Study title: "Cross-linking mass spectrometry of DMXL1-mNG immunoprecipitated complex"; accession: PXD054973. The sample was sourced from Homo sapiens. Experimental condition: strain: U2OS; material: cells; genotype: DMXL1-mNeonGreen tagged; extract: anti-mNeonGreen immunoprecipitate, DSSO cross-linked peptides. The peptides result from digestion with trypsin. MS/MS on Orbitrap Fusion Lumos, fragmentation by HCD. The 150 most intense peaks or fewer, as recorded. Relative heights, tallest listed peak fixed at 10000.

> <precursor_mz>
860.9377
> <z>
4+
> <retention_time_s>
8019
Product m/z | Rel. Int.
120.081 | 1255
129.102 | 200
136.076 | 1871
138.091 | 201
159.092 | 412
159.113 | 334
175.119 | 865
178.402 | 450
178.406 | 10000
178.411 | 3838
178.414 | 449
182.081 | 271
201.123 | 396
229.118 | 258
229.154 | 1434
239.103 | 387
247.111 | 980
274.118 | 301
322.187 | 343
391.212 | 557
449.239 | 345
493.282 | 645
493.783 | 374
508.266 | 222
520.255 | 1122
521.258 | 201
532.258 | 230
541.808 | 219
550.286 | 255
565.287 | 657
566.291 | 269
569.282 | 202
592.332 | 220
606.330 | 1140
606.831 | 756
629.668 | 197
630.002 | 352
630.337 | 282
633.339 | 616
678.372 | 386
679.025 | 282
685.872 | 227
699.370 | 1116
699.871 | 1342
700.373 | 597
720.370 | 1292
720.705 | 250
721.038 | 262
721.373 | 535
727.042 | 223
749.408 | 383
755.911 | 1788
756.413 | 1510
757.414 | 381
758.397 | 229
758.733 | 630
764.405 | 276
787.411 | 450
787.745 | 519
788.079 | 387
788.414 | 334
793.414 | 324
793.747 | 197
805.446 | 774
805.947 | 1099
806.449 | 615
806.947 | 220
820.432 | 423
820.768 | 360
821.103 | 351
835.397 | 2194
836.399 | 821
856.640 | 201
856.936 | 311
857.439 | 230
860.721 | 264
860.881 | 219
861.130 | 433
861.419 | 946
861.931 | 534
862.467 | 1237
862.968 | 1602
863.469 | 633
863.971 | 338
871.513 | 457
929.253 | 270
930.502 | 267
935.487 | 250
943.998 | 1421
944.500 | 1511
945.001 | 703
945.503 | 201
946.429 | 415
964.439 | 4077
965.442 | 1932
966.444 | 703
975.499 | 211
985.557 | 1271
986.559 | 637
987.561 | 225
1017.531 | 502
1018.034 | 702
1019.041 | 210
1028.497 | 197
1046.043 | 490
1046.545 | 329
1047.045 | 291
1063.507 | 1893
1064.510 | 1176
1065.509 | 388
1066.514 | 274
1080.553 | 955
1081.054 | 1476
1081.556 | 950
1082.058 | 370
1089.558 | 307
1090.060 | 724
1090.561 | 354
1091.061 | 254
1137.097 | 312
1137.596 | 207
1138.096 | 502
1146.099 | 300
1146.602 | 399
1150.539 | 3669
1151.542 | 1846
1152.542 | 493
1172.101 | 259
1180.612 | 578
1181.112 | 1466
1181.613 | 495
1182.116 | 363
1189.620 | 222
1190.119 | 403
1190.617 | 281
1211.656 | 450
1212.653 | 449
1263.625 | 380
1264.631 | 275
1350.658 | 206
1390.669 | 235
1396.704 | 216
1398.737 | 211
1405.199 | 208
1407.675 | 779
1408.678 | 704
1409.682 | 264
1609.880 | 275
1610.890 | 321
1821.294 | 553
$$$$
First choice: AVVHTHLLNPEWLVNYFGSLSVEDSLECLR
Assignment confidence: 0.99
Other possibilities: none close
Modifications: none
Formula: C156H238N40O46S
Monoisotopic mass: 3439.7235 Da
Precursor mass error: -0.5 ppm
Source protein: Clathrin heavy chain 1 (CLTC, Q00610)
Position in protein: 639-668
Taxon: Homo sapiens
Order not fixed by the main ion series: A1-L8, N15-Y16, C28-L29
Peaks accounted for:
ion	m/z
y1	175.119
y3	391.212
y4	520.255
y5	633.339
y6	720.370
y7	835.397
y8	964.439
y9	1063.507
y9^2	532.258
y10	1150.539
y11	1263.625
y12	1350.658
y13	1407.675
b8	871.513
b9	985.557
b9^2	493.282
b10^2	541.808
b11	1211.656
b11^2	606.330
b12^2	699.370
b13^2	755.911
b14	1609.880
b14^2	805.446
b16^2	943.998
b16^3	629.668
b17^2	1017.531
b18^2	1046.043
b19^2	1089.558
b20^2	1146.099
b20^3	764.405
b21^2	1189.620
b21^3	793.414
y8-H2O	946.429
b16-NH3^2	935.487
b19-H2O^2	1080.553
b19-NH3^2	1081.054
b20-H2O^2	1137.097
b21-H2O^2	1180.612
b21-NH3^2	1181.112
int SL	201.123
int VE	229.118
immonium F	120.081
immonium Y	136.076
immonium W	159.092
b9^2 iso1	493.783
y4 iso1	521.258
b11^2 iso1	606.831
b16^3 iso1	630.002
b16^3 iso2	630.337
b12^2 iso1	699.871
b12^2 iso2	700.373
y6 iso1	721.373
b13^2 iso1	756.413
b21^3 iso1	793.747
b14^2 iso1	805.947
b14^2 iso2	806.449
b14^2 iso3	806.947
y7 iso1	836.399
b16^2 iso1	944.500
b16^2 iso2	945.001
b16^2 iso3	945.503
y8 iso1	965.442
y8 iso2	966.444
b9 iso1	986.559
b9 iso2	987.561
b17^2 iso1	1018.034
b18^2 iso1	1046.545
b18^2 iso2	1047.045
y9 iso1	1064.510
y9 iso2	1065.509
y9 iso3	1066.514
b19-NH3^2 iso1	1081.556
b19-NH3^2 iso2	1082.058
b19^2 iso1	1090.060
b19^2 iso2	1090.561
b19^2 iso3	1091.061
b20-H2O^2 iso1	1137.596
b20-H2O^2 iso2	1138.096
b20^2 iso1	1146.602
y10 iso1	1151.542
y10 iso2	1152.542
b21-NH3^2 iso1	1181.613
b21-NH3^2 iso2	1182.116
b21^2 iso1	1190.119
b21^2 iso2	1190.617
b11 iso1	1212.653
y11 iso1	1264.631
y13 iso1	1408.678
y13 iso2	1409.682
b14 iso1	1610.890